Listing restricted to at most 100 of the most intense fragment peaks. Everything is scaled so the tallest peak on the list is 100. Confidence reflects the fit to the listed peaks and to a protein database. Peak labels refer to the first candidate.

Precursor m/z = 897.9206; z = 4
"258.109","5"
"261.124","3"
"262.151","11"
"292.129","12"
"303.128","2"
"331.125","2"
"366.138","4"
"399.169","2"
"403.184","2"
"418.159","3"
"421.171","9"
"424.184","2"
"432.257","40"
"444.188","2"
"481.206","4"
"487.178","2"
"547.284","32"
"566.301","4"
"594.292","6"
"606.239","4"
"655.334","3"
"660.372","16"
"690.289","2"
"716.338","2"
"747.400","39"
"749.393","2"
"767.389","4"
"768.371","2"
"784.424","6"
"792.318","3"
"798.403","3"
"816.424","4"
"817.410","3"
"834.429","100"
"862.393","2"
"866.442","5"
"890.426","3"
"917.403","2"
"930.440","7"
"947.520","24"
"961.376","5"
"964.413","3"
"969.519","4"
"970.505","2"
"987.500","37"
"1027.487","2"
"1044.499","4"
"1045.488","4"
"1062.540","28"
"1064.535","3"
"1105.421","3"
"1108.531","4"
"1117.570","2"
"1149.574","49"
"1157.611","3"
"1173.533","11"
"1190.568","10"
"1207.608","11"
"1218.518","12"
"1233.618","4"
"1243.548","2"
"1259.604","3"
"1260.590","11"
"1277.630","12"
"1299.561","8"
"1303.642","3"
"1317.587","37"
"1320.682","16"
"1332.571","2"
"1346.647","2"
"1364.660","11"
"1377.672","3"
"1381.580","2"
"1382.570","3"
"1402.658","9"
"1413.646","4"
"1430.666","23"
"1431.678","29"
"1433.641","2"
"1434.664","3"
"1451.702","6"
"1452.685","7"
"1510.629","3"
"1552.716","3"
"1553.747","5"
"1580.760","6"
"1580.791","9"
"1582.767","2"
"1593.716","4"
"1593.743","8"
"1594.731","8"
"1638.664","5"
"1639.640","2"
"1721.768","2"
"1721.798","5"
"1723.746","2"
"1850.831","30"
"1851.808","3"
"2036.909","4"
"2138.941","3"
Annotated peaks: [(262.15, "y2+"), (432.26, "y4+"), (547.28, "y5+"), (660.37, "y6+"), (747.40, "y7+"), (834.43, "y8+"), (947.52, "y9+"), (1062.54, "y10+"), (1149.57, "y11+"), (1277.63, "y12+"), (1364.66, "y13+"), (1451.70, "y14+"), (767.39, "b6+"), (930.44, "b7+"), (1044.50, "b8+"), (1173.53, "b9+"), (1317.59, "b11+"), (1430.67, "b12+"), (1593.74, "b13+"), (1721.80, "b14+"), (1850.83, "b15+"), (2036.91, "b16+"), (816.42, "y8-H2O+"), (817.41, "y8-NH3+"), (1259.60, "y12-H2O+"), (1260.59, "y12-NH3+"), (1346.65, "y13-H2O+"), (1434.66, "y14-NH3+"), (768.37, "y15-NH3++"), (1402.66, "y25-H2O++"), (1243.55, "b10-NH3+"), (1299.56, "b11-H2O+"), (1413.65, "b12-NH3+"), (917.40, "b15-NH3++"), (258.11, "internal QE"), (292.13, "internal YQ"), (303.13, "internal SSQ"), (331.13, "internal NES"), (403.18, "internal SDIS"), (418.16, "internal SQSD"), (421.17, "internal YQE"), (444.19, "internal QEW"), (1431.68, "b12+ isotope")]
Top candidate: VIAW[Dioxidation]QHYNESGIYQEWTSSQSDISSIDGLSR
Estimated probability: 80%
Precursor neutral mass: 3587.653 Da

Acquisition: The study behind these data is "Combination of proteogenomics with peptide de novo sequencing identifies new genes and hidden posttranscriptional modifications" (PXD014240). Source species: Sordaria macrospora. Sample conditions: strain: R19027 (wild type); genotype: wild type; genome: PRJNA391581; material: mycelium; time: 7 days; medium: BMM liquid medium; method: trypsin digestion, pH 8. The proteins underwent trypsin digestion.